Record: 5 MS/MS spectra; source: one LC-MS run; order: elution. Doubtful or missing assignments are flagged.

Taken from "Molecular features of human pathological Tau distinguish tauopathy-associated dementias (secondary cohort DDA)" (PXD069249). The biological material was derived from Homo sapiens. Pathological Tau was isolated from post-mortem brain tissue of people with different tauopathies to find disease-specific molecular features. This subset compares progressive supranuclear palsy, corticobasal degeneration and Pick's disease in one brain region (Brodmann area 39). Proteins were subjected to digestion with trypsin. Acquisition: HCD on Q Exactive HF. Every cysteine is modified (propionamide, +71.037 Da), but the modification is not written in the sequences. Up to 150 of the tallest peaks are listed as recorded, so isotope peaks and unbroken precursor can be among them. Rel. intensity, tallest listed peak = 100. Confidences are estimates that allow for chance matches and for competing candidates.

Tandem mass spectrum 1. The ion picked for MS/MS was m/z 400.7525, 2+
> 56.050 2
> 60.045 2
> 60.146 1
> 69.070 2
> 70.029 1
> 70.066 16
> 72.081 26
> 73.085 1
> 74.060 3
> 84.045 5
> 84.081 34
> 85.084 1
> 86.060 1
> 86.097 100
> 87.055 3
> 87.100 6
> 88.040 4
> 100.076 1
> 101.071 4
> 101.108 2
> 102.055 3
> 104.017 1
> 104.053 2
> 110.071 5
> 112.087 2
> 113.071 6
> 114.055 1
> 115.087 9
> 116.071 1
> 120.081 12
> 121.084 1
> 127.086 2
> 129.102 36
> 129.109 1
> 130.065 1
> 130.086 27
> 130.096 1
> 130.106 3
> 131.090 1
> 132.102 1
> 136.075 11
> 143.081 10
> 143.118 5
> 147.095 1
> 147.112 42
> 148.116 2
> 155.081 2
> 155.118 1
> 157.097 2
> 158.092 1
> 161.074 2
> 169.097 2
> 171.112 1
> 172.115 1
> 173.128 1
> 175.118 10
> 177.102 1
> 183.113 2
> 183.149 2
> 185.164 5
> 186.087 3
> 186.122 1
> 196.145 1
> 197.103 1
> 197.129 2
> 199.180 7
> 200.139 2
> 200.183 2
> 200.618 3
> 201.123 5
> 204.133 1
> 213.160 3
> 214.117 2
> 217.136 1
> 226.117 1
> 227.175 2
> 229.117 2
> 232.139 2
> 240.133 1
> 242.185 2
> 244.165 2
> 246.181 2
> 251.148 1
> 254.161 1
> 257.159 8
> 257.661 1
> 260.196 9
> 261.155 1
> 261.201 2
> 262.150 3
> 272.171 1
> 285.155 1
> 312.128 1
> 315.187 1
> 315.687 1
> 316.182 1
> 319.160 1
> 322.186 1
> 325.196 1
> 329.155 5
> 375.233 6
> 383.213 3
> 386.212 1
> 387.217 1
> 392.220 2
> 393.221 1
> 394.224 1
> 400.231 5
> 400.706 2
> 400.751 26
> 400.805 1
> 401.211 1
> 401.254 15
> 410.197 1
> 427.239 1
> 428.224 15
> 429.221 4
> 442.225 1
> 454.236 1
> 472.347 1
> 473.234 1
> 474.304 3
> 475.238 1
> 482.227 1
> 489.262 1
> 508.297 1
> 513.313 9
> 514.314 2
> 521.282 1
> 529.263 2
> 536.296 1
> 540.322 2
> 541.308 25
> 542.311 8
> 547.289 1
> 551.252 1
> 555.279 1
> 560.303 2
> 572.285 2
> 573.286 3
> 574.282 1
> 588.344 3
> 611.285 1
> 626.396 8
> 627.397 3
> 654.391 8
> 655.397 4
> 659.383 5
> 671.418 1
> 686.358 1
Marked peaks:
147.11,y1
260.20,y2
472.35,y4
329.16,b3
428.22,b4
541.31,b5
654.39,b6
129.10,y1-H2O
130.09,y1-NH3
242.19,y2-H2O
197.10,b2-NH3
312.13,b3-NH3
262.15,b5-H2O++
400.23,a4
513.31,a5
626.40,a6
400.75,precursor++
185.16,int(VI-CO)
199.18,int(IL-CO)
213.16,int(VI)
227.18,int(IL)
72.08,imm. V
84.08,imm. K-NH3
86.10,imm. L/I
88.04,imm. D
101.11,imm. K
112.09,imm. R-NH3
73.09,imm. V iso1
85.08,imm. K-NH3 iso1
87.10,imm. L/I iso1
131.09,y1-NH3 iso1
148.12,y1 iso1
200.18,int(IL-CO) iso1
261.20,y2 iso1
401.25,precursor++ iso1
514.31,a5 iso1
542.31,b5 iso1
627.40,a6 iso1
655.40,b6 iso1
Peptide call: GRDVILK (55%); other (45%)
Precursor neutral mass: 799.490 Da

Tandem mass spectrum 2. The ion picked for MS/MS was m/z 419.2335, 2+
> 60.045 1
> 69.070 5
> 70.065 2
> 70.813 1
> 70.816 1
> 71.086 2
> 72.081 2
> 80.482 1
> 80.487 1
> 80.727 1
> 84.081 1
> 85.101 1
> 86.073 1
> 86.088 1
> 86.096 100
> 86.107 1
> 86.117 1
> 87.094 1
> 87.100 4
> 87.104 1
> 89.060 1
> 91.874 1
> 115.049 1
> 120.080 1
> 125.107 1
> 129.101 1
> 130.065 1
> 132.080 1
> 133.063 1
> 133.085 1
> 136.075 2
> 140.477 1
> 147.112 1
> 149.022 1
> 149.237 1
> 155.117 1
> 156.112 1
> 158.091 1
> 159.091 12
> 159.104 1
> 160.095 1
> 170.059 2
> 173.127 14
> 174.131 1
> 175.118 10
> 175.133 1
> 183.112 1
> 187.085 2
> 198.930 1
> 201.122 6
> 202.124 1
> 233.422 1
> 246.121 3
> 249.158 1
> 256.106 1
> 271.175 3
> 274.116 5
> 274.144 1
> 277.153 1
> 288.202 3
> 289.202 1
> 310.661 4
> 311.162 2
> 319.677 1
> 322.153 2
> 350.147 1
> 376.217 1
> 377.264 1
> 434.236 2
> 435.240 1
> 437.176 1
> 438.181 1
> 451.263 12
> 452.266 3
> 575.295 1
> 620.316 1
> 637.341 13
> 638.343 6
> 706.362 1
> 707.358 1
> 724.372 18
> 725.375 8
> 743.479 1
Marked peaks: nothing assigned
Peptide call: no peptide assigned
Precursor neutral mass: 836.452 Da

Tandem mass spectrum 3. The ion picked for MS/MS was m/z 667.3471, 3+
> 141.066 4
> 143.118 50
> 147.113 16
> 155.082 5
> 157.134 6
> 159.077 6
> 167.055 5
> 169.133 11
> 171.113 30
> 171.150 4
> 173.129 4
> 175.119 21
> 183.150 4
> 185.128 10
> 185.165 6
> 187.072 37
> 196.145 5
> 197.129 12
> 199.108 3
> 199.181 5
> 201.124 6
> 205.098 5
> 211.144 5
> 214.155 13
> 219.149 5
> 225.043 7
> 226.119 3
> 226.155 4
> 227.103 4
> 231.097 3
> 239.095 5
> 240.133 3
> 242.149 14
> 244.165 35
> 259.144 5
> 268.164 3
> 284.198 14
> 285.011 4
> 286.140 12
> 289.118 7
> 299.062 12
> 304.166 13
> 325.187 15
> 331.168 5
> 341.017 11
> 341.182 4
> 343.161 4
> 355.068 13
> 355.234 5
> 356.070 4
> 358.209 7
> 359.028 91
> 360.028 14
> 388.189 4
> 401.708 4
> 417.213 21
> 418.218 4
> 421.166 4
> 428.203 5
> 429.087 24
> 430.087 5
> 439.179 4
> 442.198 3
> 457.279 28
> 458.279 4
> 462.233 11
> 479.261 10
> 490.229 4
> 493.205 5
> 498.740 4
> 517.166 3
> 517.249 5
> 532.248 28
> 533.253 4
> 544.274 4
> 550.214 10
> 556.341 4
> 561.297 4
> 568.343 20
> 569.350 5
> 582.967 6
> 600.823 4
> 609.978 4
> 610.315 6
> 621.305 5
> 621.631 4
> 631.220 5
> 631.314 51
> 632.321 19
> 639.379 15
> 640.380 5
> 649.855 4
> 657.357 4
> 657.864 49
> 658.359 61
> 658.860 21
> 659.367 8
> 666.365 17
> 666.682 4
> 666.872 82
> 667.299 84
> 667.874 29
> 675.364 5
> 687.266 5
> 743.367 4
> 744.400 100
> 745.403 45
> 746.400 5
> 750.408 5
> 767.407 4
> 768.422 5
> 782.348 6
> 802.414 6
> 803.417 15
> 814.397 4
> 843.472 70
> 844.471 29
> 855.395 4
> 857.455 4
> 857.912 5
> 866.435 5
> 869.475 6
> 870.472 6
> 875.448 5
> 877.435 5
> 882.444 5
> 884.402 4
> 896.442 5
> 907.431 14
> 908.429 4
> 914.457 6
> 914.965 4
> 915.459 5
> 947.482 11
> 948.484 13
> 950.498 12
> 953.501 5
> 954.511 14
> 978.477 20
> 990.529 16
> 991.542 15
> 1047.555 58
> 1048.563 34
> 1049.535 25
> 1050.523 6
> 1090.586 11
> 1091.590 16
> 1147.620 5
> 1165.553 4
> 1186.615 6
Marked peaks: nothing assigned
Peptide call: unassigned
Precursor neutral mass: 1999.019 Da

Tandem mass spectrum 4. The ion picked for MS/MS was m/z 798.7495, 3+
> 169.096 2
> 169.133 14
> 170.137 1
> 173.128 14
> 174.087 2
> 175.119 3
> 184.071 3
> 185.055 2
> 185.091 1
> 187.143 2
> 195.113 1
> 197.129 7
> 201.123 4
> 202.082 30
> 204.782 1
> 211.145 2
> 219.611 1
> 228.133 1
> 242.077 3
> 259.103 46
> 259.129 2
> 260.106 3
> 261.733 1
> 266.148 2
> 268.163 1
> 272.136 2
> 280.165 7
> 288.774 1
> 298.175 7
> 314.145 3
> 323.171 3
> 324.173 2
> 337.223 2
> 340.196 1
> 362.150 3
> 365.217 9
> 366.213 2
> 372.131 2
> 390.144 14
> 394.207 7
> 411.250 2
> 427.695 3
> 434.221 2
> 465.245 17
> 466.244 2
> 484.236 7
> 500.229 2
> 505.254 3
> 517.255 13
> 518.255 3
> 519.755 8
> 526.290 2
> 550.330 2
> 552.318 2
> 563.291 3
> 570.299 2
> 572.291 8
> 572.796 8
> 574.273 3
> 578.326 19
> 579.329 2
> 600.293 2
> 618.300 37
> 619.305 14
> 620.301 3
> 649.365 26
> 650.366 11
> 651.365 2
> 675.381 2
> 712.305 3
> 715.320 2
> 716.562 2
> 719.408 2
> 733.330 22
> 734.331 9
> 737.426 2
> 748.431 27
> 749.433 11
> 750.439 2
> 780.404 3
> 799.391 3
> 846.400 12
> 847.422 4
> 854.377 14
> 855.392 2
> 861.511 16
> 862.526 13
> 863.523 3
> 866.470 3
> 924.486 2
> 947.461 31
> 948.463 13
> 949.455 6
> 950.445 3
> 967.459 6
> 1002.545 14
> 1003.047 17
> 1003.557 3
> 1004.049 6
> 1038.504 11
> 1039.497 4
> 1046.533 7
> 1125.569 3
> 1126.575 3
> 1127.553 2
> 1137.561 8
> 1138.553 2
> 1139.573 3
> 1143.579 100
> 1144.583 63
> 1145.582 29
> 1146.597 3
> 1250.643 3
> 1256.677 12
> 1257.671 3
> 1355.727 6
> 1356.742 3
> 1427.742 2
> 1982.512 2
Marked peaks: nothing assigned
Peptide call: not identified
Precursor neutral mass: 2393.227 Da
Seems to contain ions of: NSGMPPGAAAIAVLPVTLDTPMNR (3+, m/z 798.42): y1 175.12, b2 202.08, b3 259.10, b4 390.14, y4 517.26, y5 618.30, b8 712.31, y6 733.33, b10 854.38, y8 947.46, b12 1038.50, y9 1046.53, y10 1143.58, y12 1355.73

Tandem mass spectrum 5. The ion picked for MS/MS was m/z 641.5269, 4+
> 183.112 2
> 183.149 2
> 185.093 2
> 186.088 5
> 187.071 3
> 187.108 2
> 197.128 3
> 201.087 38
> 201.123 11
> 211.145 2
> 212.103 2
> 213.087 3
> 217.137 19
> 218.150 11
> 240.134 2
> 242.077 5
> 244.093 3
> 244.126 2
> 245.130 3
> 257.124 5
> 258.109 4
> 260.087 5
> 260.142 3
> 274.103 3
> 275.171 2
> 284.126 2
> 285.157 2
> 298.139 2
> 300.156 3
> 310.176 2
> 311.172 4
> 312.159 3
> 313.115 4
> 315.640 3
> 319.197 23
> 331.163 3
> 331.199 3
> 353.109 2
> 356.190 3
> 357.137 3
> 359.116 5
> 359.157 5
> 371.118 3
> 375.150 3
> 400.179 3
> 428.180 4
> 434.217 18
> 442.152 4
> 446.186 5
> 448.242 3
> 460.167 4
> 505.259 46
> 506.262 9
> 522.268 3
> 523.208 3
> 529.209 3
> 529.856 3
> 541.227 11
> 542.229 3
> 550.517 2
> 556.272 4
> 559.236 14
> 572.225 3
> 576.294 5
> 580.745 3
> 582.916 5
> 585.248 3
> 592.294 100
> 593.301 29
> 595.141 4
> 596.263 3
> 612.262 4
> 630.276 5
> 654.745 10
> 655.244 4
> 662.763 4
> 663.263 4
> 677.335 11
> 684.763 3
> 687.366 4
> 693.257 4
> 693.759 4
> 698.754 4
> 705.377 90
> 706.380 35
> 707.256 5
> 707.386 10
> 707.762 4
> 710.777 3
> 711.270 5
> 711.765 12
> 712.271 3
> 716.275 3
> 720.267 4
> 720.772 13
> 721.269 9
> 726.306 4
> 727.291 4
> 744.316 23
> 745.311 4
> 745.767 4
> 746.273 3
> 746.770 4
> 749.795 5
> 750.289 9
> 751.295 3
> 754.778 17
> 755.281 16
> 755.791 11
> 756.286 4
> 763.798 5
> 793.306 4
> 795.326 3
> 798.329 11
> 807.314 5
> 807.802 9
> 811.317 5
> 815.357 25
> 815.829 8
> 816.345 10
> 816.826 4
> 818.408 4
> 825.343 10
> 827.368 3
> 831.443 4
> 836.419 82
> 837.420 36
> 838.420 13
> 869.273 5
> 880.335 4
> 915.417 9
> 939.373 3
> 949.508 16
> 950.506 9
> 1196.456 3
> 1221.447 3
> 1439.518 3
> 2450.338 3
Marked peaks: nothing assigned
Peptide call: none found
Precursor neutral mass: 2562.078 Da